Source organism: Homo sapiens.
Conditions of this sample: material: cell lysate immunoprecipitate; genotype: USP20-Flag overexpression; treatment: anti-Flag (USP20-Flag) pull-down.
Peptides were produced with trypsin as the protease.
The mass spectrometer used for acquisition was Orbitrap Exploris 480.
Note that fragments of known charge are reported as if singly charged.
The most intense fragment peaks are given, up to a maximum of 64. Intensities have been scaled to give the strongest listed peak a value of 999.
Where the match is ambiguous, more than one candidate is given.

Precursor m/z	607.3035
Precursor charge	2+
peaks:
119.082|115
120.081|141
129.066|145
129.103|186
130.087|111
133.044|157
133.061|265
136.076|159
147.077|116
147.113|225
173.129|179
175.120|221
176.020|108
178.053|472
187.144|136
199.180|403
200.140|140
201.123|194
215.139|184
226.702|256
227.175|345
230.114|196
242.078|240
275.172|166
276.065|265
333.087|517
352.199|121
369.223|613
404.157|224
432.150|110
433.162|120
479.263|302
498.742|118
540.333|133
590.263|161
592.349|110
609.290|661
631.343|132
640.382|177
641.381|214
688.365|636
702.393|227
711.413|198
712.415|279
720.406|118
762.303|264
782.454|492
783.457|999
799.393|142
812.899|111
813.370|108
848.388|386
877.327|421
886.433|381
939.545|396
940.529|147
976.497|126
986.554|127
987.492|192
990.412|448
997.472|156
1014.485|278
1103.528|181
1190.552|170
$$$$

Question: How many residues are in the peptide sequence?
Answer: Length: 12 residues.

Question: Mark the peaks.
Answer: y1 at 175.120; y3 at 369.223; y6 at 640.382; y7 at 711.413; y8 at 782.454; b2 at 276.065; b3 at 333.087; b4 at 432.150; y3-NH3 at 352.199; a4 at 404.157; immonium C(cam) at 133.044

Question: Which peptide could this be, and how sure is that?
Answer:
* DC[+57.0215]GVAATGLPPR: 99%

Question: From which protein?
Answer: Neuralized-like protein 4 (NEURL4, Q96JN8), residues 177 to 188.

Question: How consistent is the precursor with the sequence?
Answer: Calculated m/z 607.3033 implies an error of +0.3 ppm.

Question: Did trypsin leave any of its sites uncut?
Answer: No.